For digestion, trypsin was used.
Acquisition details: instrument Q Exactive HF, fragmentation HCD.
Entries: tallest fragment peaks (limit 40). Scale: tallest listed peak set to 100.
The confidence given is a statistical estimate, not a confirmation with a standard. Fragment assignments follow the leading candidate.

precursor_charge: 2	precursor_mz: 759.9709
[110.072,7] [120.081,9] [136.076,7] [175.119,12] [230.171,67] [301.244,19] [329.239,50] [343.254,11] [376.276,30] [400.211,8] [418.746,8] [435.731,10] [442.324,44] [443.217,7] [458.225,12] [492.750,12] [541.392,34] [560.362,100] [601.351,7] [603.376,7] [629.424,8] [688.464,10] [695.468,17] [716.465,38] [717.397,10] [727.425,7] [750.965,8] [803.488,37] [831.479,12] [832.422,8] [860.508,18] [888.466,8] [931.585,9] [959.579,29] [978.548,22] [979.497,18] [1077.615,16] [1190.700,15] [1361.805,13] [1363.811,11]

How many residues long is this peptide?
10 amino acid residues.

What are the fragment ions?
[(376.28, "y1 +K(tmt)"), (560.36, "y3 +PS"), (831.48, "y6 +DGV"), (978.55, "y7 +F"), (1077.62, "y8 +V"), (1190.70, "y9 +I"), (329.24, "b1 +(tmt)-V"), (442.32, "b2 +I"), (541.39, "b3 +V"), (688.46, "b4 +F"), (803.49, "b5 +D"), (860.51, "b6 +G"), (959.58, "b7 +V"), (301.24, "a1"), (931.59, "a7"), (750.97, "precursor-H2O^2+"), (120.08, "imm F"), (230.17, "intact tag")]

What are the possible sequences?
(tmt)-VIVFDGVPSK(tmt) (99%)

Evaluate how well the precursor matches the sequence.
Expected m/z 759.9684; deviation +3.2 ppm.

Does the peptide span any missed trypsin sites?
No missed cleavages.